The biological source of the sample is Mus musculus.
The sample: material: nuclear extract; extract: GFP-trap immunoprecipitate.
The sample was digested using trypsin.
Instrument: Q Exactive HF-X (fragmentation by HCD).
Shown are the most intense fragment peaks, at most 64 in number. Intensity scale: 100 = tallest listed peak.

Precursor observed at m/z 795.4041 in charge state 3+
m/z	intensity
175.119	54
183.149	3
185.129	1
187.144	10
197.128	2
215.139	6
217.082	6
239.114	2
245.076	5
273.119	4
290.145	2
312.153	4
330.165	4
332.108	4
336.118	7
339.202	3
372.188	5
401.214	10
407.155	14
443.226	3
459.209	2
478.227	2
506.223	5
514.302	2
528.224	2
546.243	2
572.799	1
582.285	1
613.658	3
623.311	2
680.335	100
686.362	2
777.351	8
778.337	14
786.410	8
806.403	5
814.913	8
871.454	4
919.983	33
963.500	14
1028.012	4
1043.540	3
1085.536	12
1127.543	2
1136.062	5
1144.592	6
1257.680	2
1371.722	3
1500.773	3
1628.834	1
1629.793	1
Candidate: LTDESPIQENLTEKGNTLPER - 99%
Formula: C100H166N28O39
Precursor error: +1.6 ppm
Explained intensity: 57%
Protein: Telomere-associated protein RIF1 (Rif1, Q6PR54)
Organism: Mus musculus
Residues whose order the peaks leave open: E13-K14, G15-T17, P19-E20
Explained peaks: {"175.119": "y1", "919.983": "y16^2+", "963.500": "y17^2+", "1085.536": "y19^2+", "187.144": "a2", "401.214": "y3", "786.410": "y7", "814.913": "y14^2+", "215.139": "b2", "217.082": "internal TD", "1144.592": "y10", "245.076": "internal DE", "806.403": "y14-17^2+", "1136.062": "y20^2+", "312.153": "b3-18", "1028.012": "y18^2+", "332.108": "internal DES", "871.454": "y15^2+", "273.119": "internal GNT", "330.165": "b3", "339.202": "internal PIQ", "1371.722": "y12", "1043.540": "y9", "1500.773": "y13", "197.128": "b2-18", "514.302": "y4", "546.243": "b5", "459.209": "b4", "1257.680": "y11", "686.362": "y12^2+", "528.224": "b5-18", "1628.834": "y14", "582.285": "internal PIQEN", "572.799": "y10^2+"}